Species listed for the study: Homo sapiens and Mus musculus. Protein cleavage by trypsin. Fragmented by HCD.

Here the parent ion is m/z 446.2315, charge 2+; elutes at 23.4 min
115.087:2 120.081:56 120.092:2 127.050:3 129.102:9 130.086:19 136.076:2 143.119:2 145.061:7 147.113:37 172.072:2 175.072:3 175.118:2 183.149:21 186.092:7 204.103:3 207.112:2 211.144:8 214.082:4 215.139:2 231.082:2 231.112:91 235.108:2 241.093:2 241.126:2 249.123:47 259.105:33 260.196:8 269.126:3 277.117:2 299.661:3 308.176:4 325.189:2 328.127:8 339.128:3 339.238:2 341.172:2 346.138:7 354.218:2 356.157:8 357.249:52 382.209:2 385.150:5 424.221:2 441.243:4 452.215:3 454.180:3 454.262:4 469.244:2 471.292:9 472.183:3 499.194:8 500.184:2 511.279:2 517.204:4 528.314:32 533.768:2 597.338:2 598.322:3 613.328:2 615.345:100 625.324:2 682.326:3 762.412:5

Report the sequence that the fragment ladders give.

The neutral mass is 890.448 Da for the 2+ precursor at m/z 446.2315.

From a start of water plus a proton (19.018), the y ions read from the C-terminal end:
y1 147.113: +128.095 = K
y2 260.196: +113.083 = L/I
y3 357.249: +97.053 = P
y4 471.292: +114.043 = N
y5 528.314: +57.022 = G
y6 615.345: +87.031 = S
y7 762.412: +147.067 = F
From the end of the y ladder to the whole peptide (MH+): 129.04 = E

The match is EFSGNPIK (calculated mass 890.450 Da). Note that the steps do not separate L from I.

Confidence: 99%
Peak labels:
  120.081 immonium F
  127.050 int. SG-H2O
  129.102 y1-H2O
  130.086 y1-NH3
  145.061 int. SG
  147.113 y1
  172.072 int. GN
  183.149 int. PI-CO
  207.112 int. FS-CO
  211.144 int. PI
  235.108 int. FS
  249.123 a2
  259.105 b2-H2O
  260.196 y2
  269.126 int. GNP
  277.117 b2
  299.661 y6-NH3(2+)
  308.176 y6(2+)
  325.189 int. NPI
  339.238 y3-H2O
  346.138 b3-H2O
  356.157 int. SGNP
  357.249 y3
  382.209 int. GNPI
  454.262 y4-NH3
  471.292 y4
  517.204 b5-H2O
  528.314 y5
  597.338 y6-H2O
  598.322 y6-NH3
  615.345 y6
  762.412 y7